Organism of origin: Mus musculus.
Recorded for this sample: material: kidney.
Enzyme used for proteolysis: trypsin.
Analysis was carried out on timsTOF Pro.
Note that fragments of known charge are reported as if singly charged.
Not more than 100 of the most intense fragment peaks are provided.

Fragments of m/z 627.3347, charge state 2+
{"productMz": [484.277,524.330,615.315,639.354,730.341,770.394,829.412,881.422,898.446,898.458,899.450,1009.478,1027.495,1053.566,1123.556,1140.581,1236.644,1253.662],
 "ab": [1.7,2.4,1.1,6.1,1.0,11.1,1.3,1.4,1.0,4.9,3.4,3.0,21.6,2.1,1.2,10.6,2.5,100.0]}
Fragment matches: 524.330 (y4) | 639.354 (y5) | 770.394 (y6) | 898.458 (y7) | 1027.495 (y8) | 1140.581 (y9) | 484.277 (b4) | 615.315 (b5) | 730.341 (b6) | 829.412 (b7) | 881.422 (y7-NH3) | 1009.478 (y8-H2O) | 1123.556 (y9-NH3) | 1253.662 (precursor)
Peptide: ILEQMDVIHR (99%)
Modifications: none
Elemental formula: C54H92N16O16S
Calculated mass: 1252.6598 Da
Precursor mass error: -3.9 ppm
Explained intensity: 95%
Observed mass: 1252.655 Da
Stretches of unproven order: I8-R10